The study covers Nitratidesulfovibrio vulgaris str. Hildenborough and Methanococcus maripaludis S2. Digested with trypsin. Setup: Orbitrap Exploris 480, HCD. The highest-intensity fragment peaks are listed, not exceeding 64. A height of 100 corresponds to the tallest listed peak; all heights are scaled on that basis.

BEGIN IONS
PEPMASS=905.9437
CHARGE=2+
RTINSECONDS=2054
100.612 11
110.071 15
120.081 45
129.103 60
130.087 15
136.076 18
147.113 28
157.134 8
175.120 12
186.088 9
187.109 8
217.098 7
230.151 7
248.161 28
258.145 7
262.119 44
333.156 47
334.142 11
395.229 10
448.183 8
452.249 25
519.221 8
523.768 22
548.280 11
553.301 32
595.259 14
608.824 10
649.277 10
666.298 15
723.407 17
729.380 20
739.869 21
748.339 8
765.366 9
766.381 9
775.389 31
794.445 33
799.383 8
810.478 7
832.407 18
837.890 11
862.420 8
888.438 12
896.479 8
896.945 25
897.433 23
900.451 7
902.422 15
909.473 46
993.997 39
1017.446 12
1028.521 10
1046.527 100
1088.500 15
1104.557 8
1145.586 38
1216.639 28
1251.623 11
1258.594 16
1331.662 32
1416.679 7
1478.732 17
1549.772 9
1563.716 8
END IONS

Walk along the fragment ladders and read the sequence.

The precursor's neutral mass is 1809.873 Da, given m/z 905.9437 and charge 2+.

Beginning at water plus a proton (19.018), read the y ions from the C-terminus:
y1 147.113: +128.095 = K
y2 248.161: +101.048 = T
y3 395.229: +147.068 = F
y4 452.249: +57.020 = G
y5 553.301: +101.052 = T
y7 723.407: +170.106 = tentatively A + V, or G + L/I, order unknown
y8 794.445: +71.038 = A
y9 909.473: +115.028 = D
y10 1046.527: +137.054 = H
y11 1145.586: +99.059 = V
y12 1216.639: +71.053 = A
y13 1331.662: +115.023 = D
y14 1478.732: +147.070 = F
y15 1549.772: +71.040 = A
Going from the last y ion to the whole peptide (MH+): 261.11 = tentatively F + N, order unknown

b ions, from the N-terminus, starting at a proton (1.007):
b2 262.119: +261.112 = tentatively F + N, order unknown
b3 333.156: +71.037 = A
b5 595.259: +262.103 = tentatively D + F, order unknown
b6 666.298: +71.039 = A
b7 765.366: +99.068 = V
b8 902.422: +137.056 = H
b9 1017.446: +115.024 = D
b10 1088.500: +71.054 = A
b12 1258.594: +170.094 = tentatively A + V, or G + L/I, order unknown
b14 1416.679: +158.085 = tentatively A + S, or G + T, order unknown
Delta (MH+ - H2O - last b): 376.19 = an unresolved gap

Reading, N- to C-terminus: <gap 261.112>AFDAVHDA<gap 170.094>TGFTK (unresolved stretches are given as masses).

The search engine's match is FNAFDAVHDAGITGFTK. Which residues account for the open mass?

261.112 = FN (calculated 261.111)
170.094 = GI (calculated 170.106)
Its calculated mass is 1809.869 Da, and the precursor gives 1809.873.

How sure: almost certain, 99%
What each peak is: imm. H 110.071, imm. F 120.081, y1-18 129.103, y1-17 130.087, y1 147.113, int(NA) 186.088, y2-18 230.151, y2 248.161, b2 262.119, b3 333.156, int(AFD) 334.142, y3 395.229, int(NAFD) 448.183, y4 452.249, y10^2 523.768, y5 553.301, b5 595.259, y12^2 608.824, b6 666.298, y7 723.407, y14^2 739.869, b7-17 748.339, b7 765.366, y15-18^2 766.381, y15^2 775.389, y8 794.445, y16^2 832.407, precursor-18^2 896.945, precursor-17^2 897.433, b8 902.422, y9 909.473, b9 1017.446, y10-18 1028.521, y10 1046.527, b10 1088.500, y11 1145.586, y12 1216.639, b12 1258.594, y13 1331.662, b14 1416.679, y14 1478.732, y15 1549.772, b15 1563.716